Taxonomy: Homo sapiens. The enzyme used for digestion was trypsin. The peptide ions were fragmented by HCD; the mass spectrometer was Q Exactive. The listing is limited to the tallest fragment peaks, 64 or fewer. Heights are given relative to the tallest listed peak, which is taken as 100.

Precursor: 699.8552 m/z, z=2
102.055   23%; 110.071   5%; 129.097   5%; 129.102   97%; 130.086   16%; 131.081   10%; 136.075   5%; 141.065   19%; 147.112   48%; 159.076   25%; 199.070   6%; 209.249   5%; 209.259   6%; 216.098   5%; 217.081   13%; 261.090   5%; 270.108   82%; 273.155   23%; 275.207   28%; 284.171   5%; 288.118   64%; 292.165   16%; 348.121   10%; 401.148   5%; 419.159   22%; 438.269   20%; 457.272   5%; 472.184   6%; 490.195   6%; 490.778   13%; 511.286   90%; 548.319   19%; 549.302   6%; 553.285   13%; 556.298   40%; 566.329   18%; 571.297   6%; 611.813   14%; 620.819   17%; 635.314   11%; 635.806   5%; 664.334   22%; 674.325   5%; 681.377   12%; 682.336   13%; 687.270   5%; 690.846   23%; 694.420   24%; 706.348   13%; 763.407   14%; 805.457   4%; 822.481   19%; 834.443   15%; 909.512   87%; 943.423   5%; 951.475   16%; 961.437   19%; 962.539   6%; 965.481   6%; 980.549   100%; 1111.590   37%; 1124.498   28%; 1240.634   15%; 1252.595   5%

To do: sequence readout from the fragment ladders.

Taking the precursor at m/z 699.8552 with its charge of 2+, we get a neutral mass of 1397.696 Da.

y ions, from the C-terminus, starting at water plus a proton (19.018):
y1 147.112: +128.094 = K
y2 275.207: +128.095 = K
y3 438.269: +163.062 = Y
y4 566.329: +128.060 = Q
y5 694.420: +128.091 = K
y6 822.481: +128.061 = Q
y7 909.512: +87.031 = S
y8 980.549: +71.037 = A
y9 1111.590: +131.041 = M
y10 1240.634: +129.044 = E
From the final y ion to the full peptide (MH+): 158.07 = a gap that could be A + S, or G + T

From the N-terminus, the b series, with one proton (1.007) as its origin:
b2 159.076: +158.069 = a gap that could be A + S, or G + T
b3 288.118: +129.042 = E
b4 419.159: +131.041 = M
b5 490.195: +71.036 = A
b ion 961.437: +471.242 = a gap, left open
b ion 1124.498: +163.061 = Y
b ion 1252.595: +128.097 = K
Mass difference, last b ion to MH+ minus H2O: 128.10 = K

These steps get as far as {158.069}EMASQKQYKK, leaving the gaps open.

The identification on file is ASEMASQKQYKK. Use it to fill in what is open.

158.069: AS, 158.069 by calculation
Total: 1397.697 Da calculated, 1397.696 Da from the precursor.

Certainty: almost certain
Matched peaks:
* 102.055 = immonium E
* 129.102 = y1-H2O
* 130.086 = y1-NH3
* 131.081 = a2
* 136.075 = immonium Y
* 141.065 = b2-H2O
* 147.112 = y1
* 159.076 = b2
* 199.070 = SE-H2O internal
* 216.098 = SQ internal
* 217.081 = SE internal
* 261.090 = EM internal
* 270.108 = b3-H2O
* 275.207 = y2
* 288.118 = b3
* 292.165 = YK internal
* 348.121 = SEM internal
* 401.148 = b4-H2O
* 419.159 = b4
* 438.269 = y3
* 472.184 = b5-H2O
* 490.195 = b5
* 490.778 = y8++
* 548.319 = y4-H2O
* 549.302 = y4-NH3
* 556.298 = y9++
* 566.329 = y4
* 611.813 = y10-H2O++
* 620.819 = y10++
* 664.334 = y11++
* 687.270 = b7-H2O
* 690.846 = prec-H2O++
* 694.420 = y5
* 805.457 = y6-NH3
* 822.481 = y6
* 909.512 = y7
* 943.423 = b9-H2O
* 961.437 = b9
* 962.539 = y8-H2O
* 980.549 = y8
* 1111.590 = y9
* 1124.498 = b10
* 1240.634 = y10
* 1252.595 = b11